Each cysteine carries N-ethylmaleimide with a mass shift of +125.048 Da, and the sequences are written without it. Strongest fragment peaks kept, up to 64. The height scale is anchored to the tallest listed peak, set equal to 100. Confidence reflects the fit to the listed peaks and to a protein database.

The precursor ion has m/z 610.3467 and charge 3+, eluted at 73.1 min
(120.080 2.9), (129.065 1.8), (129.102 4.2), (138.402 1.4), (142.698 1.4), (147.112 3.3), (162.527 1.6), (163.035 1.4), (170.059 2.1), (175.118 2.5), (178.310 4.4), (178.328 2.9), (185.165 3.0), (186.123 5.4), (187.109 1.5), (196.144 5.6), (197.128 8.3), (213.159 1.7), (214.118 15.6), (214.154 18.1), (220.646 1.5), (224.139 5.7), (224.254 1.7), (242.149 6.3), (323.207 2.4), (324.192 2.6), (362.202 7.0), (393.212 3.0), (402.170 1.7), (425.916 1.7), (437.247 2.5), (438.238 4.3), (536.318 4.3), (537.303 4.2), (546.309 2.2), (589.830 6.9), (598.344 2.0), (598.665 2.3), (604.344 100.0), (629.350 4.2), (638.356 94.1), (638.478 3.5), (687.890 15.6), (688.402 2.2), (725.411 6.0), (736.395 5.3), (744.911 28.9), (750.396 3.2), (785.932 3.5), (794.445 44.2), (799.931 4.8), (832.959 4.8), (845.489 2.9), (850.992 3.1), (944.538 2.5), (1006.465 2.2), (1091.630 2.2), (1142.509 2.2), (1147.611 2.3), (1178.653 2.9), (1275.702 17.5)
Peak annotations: 147.11 = y1+; 362.20 = y3+; 845.49 = y7+; 546.31 = y9++; 1178.65 = y10+; 589.83 = y10++; 1275.70 = y11+; 638.36 = y11++; 687.89 = y12++; 744.91 = y13++; 794.45 = y14++; 850.99 = y15++; 242.15 = b2+; 129.10 = y1-H2O+; 629.35 = y11-H2O++; 736.40 = y13-NH3++; 785.93 = y14-NH3++; 224.14 = b2-H2O+; 323.21 = b3-H2O+; 324.19 = b3-NH3+; 437.25 = b4-H2O+; 438.24 = b4-NH3+; 536.32 = b5-H2O+; 537.30 = b5-NH3+; 725.41 = b13-H2O++; 832.96 = b15-H2O++; 214.15 = a2+; 604.34 = precursor-H2O+++; 185.17 = internal-IV-CO; 186.12 = internal-VN-CO; 197.13 = internal-VP; 213.16 = internal-IV; 214.12 = internal-VN; 120.08 = Imm-F
ID: QIVNVPSFVVRLDSQK
Estimated confidence: 99%
Modified residues: none | Precursor mass error: -1.3 ppm | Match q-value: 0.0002 | Neutral mass: 1828.018 Da

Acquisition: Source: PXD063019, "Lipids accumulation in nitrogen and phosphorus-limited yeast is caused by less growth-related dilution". Organisms in this study: Yarrowia lipolytica and Rhodotorula toruloides. Sample conditions: strain: IFO0880; material: cells; method: label-free data-dependent acquisition, Orbitrap Fusion Lumos. Protein cleavage by trypsin. Ion dissociation was performed by HCD.